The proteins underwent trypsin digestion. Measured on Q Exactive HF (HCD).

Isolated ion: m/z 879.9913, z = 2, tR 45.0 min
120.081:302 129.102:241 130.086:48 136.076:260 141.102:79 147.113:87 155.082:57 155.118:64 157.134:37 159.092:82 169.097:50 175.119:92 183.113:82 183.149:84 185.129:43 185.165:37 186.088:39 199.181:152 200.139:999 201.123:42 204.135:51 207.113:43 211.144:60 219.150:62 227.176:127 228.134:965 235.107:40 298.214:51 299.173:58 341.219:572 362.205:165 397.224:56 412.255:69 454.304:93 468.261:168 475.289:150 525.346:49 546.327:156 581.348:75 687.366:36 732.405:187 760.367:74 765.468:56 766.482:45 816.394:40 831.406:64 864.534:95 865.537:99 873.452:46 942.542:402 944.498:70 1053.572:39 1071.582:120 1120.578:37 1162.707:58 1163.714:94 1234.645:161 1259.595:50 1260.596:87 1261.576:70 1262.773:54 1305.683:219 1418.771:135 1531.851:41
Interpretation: AGLVIAYEPIWAIGTGK (confidence 0.65) / AGVLIAYEPIWAIGTGK (confidence 0.30)
Two adjacent residues could be the other way round.
Neutral mass: 1757.968 Da
Fragment assignments under the best match:
129.102  y1-H2O
130.086  y1-NH3
136.076  Imm-Y
147.113  y1
159.092  Imm-W
204.135  y2
341.219  b4
362.205  y4
397.224  internal PIW
454.304  b5
468.261  internal PIWA
475.289  y5
525.346  b6
546.327  y6
581.348  internal PIWAI
732.405  y7
942.542  y9
1053.572  y10-H2O
1071.582  y10
1234.645  y11
1305.683  y12
1418.771  y13